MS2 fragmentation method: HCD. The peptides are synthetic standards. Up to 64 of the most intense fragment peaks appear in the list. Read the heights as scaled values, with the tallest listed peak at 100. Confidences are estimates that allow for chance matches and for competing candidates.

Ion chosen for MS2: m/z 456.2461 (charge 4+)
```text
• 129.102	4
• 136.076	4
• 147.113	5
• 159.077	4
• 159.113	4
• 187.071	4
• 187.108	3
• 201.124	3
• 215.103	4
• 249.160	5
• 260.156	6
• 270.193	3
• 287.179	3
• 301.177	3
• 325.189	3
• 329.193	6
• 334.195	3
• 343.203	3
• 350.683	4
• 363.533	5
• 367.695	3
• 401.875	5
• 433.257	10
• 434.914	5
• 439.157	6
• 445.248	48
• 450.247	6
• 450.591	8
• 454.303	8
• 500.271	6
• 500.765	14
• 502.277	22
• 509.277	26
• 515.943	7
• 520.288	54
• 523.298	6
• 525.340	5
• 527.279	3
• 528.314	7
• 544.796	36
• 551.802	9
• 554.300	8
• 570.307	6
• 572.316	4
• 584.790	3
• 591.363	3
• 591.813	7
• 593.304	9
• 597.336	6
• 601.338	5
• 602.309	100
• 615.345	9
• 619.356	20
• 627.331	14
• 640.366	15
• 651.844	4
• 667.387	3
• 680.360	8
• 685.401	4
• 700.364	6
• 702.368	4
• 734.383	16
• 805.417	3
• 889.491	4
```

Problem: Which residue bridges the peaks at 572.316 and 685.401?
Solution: The observed gap, 113.085, agrees with the residue mass of leucine or isoleucine (L/I), 113.084.

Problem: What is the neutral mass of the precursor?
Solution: Computed: 1820.955 Da. Method: (m/z − 1.00728) × 4.

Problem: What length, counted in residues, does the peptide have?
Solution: 16 residues long.

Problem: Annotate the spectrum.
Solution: 329.193 is y3 +PGR | 572.316 is y5 +DK | 685.401 is y6 +L | 343.203 is y6^2 | 889.491 is y8 +GF | 445.248 is y8^2 | 509.277 is y9^2 +Q | 544.796 is y10^2 +A | 363.533 is y10^3 | 602.309 is y11^2 +D | 401.875 is y11^3 | 651.844 is y12^2 +V | 270.193 is b2 +RL | 433.257 is b3 +Y | 520.288 is b4 +S | 619.356 is b5 +V | 734.383 is b6 +D | 367.695 is b6^2 | 805.417 is b7 +A | 554.300 is y5-H2O | 667.387 is y6-H2O | 334.195 is y6-H2O^2 | 500.271 is y9-H2O^2 | 500.765 is y9-NH3^2 | 593.304 is y11-H2O^2 | 502.277 is b4-H2O | 301.177 is b5-H2O^2 | 591.363 is a5 | 159.077 is int. DA-CO | 159.113 is int. SV-CO | 187.071 is int. DA | 187.108 is int. SV | 215.103 is int. VD | 136.076 is Imm-Y

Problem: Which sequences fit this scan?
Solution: RLYSVDAQGFLDKPGR (prob. 0.99)

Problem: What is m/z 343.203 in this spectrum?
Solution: m/z 343.203 is due to y6^2, that is, the last 6 residues (LDKPGR), charge 2+.

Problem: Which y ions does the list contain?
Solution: y3, y5, y6, y8, y9, y10, y11 and y12.

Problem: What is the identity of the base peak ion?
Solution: m/z 602.309 is due to y11^2, that is, the last 11 residues (DAQGFLDKPGR), charge 2+.